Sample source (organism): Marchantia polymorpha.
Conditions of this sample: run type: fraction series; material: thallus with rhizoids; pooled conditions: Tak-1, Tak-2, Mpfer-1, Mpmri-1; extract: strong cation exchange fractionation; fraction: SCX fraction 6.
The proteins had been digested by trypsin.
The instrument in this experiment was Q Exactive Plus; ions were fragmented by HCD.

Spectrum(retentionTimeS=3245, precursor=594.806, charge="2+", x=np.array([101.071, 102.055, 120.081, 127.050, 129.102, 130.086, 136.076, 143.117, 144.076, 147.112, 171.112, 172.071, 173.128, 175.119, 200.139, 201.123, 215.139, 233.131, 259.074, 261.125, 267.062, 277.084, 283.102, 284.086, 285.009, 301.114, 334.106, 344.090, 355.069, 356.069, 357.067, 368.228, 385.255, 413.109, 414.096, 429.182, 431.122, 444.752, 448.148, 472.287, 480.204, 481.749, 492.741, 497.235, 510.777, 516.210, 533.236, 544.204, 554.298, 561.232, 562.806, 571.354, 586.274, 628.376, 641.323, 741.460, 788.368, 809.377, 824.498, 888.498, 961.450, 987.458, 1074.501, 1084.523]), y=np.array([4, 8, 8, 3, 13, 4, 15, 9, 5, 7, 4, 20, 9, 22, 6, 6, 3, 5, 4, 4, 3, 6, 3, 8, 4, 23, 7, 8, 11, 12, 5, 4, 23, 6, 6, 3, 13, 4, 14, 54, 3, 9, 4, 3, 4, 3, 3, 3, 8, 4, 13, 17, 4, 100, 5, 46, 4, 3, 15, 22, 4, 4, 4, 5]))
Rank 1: NGEM(+15.99)LGVSPLR
Assignment confidence: 99%
Chemical formula: C49H85N15O17S
Calculated monoisotopic mass: 1187.5969 Da
Intensity explained: 70%
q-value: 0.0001
Residues the ladder does not order: N1-G2, P9-L10
Assigned peaks: immonium E at 102.055 | int. LG-28 at 143.117 | a2 at 144.076 | int. LG at 171.112 | b2 at 172.071 | y1 at 175.119 | int. M(+15.99)L-28 at 233.131 | int. EM(+15.99)-18 at 259.074 | int. M(+15.99)L at 261.125 | int. EM(+15.99) at 277.084 | b3-18 at 283.102 | b3-17 at 284.086 | b3 at 301.114 | int. GEM(+15.99) at 334.106 | y3-17 at 368.228 | y3 at 385.255 | b4-17 at 431.122 | y8(2+) at 444.752 | b4 at 448.148 | y4 at 472.287 | b5-64 at 497.235 | a5 at 533.236 | b5-17 at 544.204 | b5 at 561.232 | precursor-64(2+) at 562.806 | y5 at 571.354 | y6 at 628.376 | y7 at 741.460 | y8-64 at 824.498 | y8 at 888.498